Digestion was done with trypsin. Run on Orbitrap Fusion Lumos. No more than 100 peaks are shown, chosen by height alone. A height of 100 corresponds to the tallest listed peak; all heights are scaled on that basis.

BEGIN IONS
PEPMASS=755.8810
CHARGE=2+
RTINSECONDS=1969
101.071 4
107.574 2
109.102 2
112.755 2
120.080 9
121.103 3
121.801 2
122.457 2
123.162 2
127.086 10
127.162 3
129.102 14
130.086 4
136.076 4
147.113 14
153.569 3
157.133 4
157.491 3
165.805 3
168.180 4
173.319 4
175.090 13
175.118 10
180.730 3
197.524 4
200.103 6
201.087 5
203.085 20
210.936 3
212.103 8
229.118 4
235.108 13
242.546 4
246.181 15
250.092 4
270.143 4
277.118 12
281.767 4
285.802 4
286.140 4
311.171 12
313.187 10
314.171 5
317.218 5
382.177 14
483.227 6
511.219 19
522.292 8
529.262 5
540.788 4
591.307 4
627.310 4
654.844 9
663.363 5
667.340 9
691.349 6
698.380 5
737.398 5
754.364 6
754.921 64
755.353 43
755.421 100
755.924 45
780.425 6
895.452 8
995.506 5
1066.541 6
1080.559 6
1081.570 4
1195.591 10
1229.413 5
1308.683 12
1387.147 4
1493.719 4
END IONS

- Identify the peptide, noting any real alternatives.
  AMLDGKDITGNTFK - 0.99

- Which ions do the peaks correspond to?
  imm F 120.080 | y1-H2O 129.102 | y1-NH3 130.086 | y1 147.113 | a2 175.090 | b2 203.085 | int LDG 286.140 | y10++ 540.788 | y12++ 654.844 | y6 667.340 | y7 780.425 | y8 895.452 | y10 1080.559 | y10 isotope 1081.570 | y11 1195.591 | y12 1308.683

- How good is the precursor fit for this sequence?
  Error in ppm: -1.5 (calculated m/z 755.8821).

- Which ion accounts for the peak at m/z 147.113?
  m/z 147.113, ion y1, the last residue (K), charge 1+.

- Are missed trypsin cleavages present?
  The number of missed sites is 1: after K6.